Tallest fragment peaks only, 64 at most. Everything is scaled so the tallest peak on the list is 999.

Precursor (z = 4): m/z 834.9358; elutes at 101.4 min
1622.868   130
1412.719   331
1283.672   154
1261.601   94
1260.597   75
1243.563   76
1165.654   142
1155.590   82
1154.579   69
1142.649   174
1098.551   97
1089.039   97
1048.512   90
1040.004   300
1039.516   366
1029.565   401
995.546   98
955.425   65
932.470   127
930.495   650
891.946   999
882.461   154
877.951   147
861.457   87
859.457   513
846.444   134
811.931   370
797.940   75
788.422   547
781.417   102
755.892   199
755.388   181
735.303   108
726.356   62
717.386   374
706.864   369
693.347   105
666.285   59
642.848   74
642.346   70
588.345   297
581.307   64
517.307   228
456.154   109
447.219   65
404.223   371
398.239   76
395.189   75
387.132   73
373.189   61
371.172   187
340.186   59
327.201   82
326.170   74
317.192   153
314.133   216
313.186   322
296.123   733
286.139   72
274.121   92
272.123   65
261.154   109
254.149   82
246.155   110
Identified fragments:
y2 246.155
y3 317.192
y4 404.223
y5 517.307
y6 588.345
y7 717.386
y8 788.422
y9 859.457
y10 930.495
y11 1029.565
y12 1142.649
b3 327.201
b4 398.239
b12 1283.672
b12 2+ 642.346
b13 1412.719
b13 2+ 706.864
b14 2+ 755.388
b15 1622.868
b15 2+ 811.931
b16 2+ 891.946
b19 2+ 1048.512
b21 2+ 1154.579
b19-NH3 2+ 1040.004
b20-H2O 2+ 1089.039
AAE internal 272.123
IC(+57.02) internal 274.121
PES-H2O internal 296.123
VAAA internal 313.186
PES internal 314.133
VEP internal 326.170
EPI internal 340.186
PIC(+57.02) internal 371.172
C(+57.02)PE internal 387.132
b12 2+ iso1 642.848
b14 2+ iso1 755.892
Best match: IVNAIAAHHEQVEPIC(+57.02)PESVLVAAAEALSAAR - very strong, 99%
Modified residues: carbamidomethylation on C16
Formula: C145H238N42O46S
Monoisotopic mass: 3335.7296 Da
Error: -4.6 ppm
Matched intensity: 76%
Bonds covered: 19 of 31
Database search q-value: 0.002
From protein: Ribonuclease Y (rny, A0A0K2GHX4)
Position in protein: 412-443
Protein's organism: Nitrospira moscoviensis
Order not fixed by the main ion series: I1-N3, I5-V12, P17-S19, A31-R32

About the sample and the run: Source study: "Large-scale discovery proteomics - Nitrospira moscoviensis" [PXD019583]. The sample was obtained from Nitrospira moscoviensis. Experimental condition: run type: fraction series; strain: M-1; genome: NZ_CP011801.1; material: cells; medium: NOB mineral salts medium with nitrite; setting: membrane bioreactor, steady state; extract: soluble protein fraction, high pH reversed-phase fractionated; fraction: high pH fraction 7. The sample was digested using trypsin. Source instrument: Q Exactive.